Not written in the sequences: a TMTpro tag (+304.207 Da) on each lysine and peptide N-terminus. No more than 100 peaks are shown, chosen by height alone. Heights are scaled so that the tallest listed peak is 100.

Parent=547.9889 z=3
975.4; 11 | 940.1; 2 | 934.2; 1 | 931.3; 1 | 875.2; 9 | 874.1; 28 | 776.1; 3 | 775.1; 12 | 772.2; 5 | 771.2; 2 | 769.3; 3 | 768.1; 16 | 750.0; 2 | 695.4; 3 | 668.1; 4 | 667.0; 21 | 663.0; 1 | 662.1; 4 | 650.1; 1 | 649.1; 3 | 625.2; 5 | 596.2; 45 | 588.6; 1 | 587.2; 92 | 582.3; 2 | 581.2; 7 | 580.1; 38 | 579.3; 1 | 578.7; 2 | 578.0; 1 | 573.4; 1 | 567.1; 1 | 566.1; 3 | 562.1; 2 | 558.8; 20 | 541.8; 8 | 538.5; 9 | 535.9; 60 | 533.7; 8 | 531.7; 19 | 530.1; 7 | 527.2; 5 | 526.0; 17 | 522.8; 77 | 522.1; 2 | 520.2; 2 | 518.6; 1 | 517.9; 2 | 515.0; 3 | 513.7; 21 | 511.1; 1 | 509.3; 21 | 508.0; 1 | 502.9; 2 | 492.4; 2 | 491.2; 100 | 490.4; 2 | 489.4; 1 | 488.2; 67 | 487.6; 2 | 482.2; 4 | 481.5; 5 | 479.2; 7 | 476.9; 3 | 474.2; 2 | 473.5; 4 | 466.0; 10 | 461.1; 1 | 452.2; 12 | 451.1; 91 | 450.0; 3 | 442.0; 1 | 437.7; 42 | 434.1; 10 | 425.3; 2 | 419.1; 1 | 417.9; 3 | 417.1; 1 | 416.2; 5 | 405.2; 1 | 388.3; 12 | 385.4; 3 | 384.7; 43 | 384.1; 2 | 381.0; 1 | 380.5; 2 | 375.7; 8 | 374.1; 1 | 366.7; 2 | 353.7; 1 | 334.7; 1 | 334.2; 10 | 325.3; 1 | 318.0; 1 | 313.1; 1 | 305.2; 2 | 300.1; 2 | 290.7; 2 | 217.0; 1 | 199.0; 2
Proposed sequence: IEDIVTSEK 0.99
PTMs: only the fixed ones
Calculated monoisotopic mass: 1640.9482 Da
Explained peaks:
mz,ion
451.1,y1
580.1,y2
667.0,y3
334.2,y3++
768.1,y4
384.7,y4++
434.1,y5++
491.2,y6++
417.9,b1
662.1,b3
775.1,b4
388.3,b4++
874.1,b5
437.7,b5++
975.4,b6
488.2,b6++
531.7,b7++
596.2,b8++
562.1,y2-H2O
649.1,y3-H2O
522.8,b7-H2O++
587.2,b8-H2O++
419.1,b1 13C
452.2,y1 13C
581.2,y2 13C
650.1,y3-H2O 13C
663.0,b3 13C
668.1,y3 13C
776.1,b4 13C
875.2,b5 13C

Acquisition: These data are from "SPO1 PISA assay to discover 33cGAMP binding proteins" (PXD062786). Species: Bacillus phage SPO1. Sample conditions: material: phage-infected cell lysate; extract: soluble protein after heat treatment (PISA); multiplexed conditions: buffer control, 3′3′-cGAMP 200 µM, 3′3′-cGG 200 µM; heat gradient 48–58 °C. Digestion was done with trypsin. MS/MS on Orbitrap Eclipse, fragmentation by CID. The fragment scans are low resolution (about ±0.5 m/z).